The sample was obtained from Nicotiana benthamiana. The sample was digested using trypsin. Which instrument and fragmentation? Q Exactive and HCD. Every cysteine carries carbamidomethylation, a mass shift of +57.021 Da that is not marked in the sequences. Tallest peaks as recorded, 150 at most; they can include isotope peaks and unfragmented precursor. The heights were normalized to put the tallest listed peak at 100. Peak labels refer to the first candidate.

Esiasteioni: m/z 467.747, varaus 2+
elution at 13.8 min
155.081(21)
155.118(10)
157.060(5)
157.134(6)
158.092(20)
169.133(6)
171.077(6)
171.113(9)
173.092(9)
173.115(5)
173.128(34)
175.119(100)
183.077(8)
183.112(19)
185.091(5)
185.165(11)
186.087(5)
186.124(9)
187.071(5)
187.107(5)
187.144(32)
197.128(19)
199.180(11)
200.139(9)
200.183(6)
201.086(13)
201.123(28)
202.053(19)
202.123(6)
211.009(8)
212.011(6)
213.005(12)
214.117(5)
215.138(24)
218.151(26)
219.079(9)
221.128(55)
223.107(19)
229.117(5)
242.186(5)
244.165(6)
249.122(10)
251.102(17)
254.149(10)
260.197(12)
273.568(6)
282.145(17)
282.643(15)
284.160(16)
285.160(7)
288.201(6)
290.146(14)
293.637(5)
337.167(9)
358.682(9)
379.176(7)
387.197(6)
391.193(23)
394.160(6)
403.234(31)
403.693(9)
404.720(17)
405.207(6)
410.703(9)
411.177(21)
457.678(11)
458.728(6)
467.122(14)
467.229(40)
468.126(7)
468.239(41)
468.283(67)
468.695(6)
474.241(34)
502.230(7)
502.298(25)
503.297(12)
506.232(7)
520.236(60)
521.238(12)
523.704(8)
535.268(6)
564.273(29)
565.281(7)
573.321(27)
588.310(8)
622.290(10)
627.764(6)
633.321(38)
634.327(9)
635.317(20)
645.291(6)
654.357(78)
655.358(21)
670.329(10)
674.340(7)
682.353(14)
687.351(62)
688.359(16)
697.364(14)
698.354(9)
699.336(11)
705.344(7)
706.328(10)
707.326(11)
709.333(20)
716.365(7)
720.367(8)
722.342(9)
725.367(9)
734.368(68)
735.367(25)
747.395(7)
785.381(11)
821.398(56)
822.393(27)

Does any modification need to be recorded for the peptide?
No modifications to list.

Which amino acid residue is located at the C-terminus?
Arginine (R).

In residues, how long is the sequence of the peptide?
Peptide length = 8 residues.

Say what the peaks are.
158.09 y1-NH3, 173.13 a2, 175.12 y1, 183.11 b2-H2O, 201.12 b2, 284.16 b3-H2O, 290.15 y2, 358.68 y6-H2O²⁺, 391.19 y3, 502.23 y4-H2O, 520.24 y4, 521.24 y4 isotope, 633.32 y5, 634.33 y5 isotope, 734.37 y6, 735.37 y6 isotope, 821.40 y7

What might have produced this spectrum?
LSTLETDR
P(correct): 99%

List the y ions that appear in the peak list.
y1, y2, y3, y4, y5, y6 and y7.

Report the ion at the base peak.
You are looking at y1 at m/z 175.119, which corresponds to the last residue (R), charge 1+.